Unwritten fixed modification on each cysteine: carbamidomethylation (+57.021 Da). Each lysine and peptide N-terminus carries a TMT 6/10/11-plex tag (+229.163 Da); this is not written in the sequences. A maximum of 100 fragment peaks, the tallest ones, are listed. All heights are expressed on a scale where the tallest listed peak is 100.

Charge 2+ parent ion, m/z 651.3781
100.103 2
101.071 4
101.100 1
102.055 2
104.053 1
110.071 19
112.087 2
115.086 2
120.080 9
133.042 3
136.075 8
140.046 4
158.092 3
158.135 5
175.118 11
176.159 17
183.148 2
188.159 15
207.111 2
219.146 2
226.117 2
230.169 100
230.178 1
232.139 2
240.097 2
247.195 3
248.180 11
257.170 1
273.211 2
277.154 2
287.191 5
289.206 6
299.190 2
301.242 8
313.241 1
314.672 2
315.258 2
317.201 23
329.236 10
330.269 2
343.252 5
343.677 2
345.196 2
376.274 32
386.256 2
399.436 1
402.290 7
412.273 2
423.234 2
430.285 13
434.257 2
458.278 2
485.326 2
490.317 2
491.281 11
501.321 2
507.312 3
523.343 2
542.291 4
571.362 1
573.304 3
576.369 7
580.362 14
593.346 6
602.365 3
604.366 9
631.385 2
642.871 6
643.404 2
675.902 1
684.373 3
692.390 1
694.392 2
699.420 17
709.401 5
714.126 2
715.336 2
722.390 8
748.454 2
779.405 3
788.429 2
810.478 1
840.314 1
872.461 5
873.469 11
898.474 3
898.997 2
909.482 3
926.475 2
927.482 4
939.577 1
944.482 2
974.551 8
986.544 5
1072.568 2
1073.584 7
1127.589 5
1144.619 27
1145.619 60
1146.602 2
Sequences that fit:
#1 SIYEGFK: firm
PTMs: only the fixed ones | Elemental formula: C56[13C]8H98N10[15N]2O16 | Calculated mass: 1300.7433 Da | Matched intensity: 38% | Bond coverage: 6 of 6 | Protein: FAD-binding PCMH-type domain-containing protein (NEMVEDRAFT_v1g192610, A7SR70) | Species: Nematostella vectensis | Residues the ladder does not order: none
Fragment matches: 376.274 (y1) | 523.343 (y2) | 580.362 (y3) | 709.401 (y4) | 872.461 (y5) | 317.201 (b1) | 430.285 (b2) | 593.346 (b3) | 722.390 (b4) | 779.405 (b5) | 926.475 (b6) | 412.273 (b2-H2O) | 289.206 (a1) | 402.290 (a2) | 694.392 (a4) | 102.055 (E immonium) | 120.080 (F immonium) | 136.075 (Y immonium) | 230.169 (tag ion)

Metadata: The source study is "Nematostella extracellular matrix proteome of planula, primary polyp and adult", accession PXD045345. Origin (species): Nematostella vectensis. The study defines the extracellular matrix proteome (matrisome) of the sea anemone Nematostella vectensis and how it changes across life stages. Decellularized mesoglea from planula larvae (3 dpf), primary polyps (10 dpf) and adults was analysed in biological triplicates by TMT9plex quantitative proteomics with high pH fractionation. Conditions of this sample: material: decellularized mesoglea (extracellular matrix). Enzyme: trypsin. What were the spectra measured on? Q Exactive.